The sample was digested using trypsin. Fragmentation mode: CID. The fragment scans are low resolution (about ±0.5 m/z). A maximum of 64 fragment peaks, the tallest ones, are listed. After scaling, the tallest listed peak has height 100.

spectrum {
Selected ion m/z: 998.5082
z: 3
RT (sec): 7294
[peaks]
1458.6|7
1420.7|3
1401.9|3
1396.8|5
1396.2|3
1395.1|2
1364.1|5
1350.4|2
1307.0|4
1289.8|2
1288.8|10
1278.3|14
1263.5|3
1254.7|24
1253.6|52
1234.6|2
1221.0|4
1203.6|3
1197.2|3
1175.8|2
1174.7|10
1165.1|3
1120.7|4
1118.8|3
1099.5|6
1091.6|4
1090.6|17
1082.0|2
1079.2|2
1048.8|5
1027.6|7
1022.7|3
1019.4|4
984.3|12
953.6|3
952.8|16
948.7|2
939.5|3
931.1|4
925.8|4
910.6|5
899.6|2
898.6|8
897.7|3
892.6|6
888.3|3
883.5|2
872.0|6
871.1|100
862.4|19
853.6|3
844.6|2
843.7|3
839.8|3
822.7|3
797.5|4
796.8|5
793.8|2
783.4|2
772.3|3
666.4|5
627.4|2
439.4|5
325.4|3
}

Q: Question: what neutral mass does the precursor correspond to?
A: Mass (neutral) 2992.503 Da, computed as (m/z − 1.00728) × 3.

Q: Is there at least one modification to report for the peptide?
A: Yes, specifically a heavy SILAC label on K28.

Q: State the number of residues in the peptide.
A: 28 residues.

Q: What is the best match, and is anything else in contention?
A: AMPIIIHGDAAYPGQGINFETMNLGNLK[Label:13C(6)15N(2)]
Confidence: 0.99

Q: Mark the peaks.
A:
y4	439.4
y6	666.4
y7	797.5
y15^2	822.7
b17^2	853.6
y16^2	871.1
y8	898.6
y8 iso1	899.6
b18^2	910.6
b9	948.7
y17^2	952.8
b19^2	984.3
y9	1027.6
b20^2	1048.8
b11	1090.6
b11 iso1	1091.6
y10	1174.7
y10 iso1	1175.8
y23^2	1234.6
b12	1253.6
b12 iso1	1254.7
b24^2	1278.3
y11	1288.8
y11 iso1	1289.8
y26^2	1396.2
y12	1401.9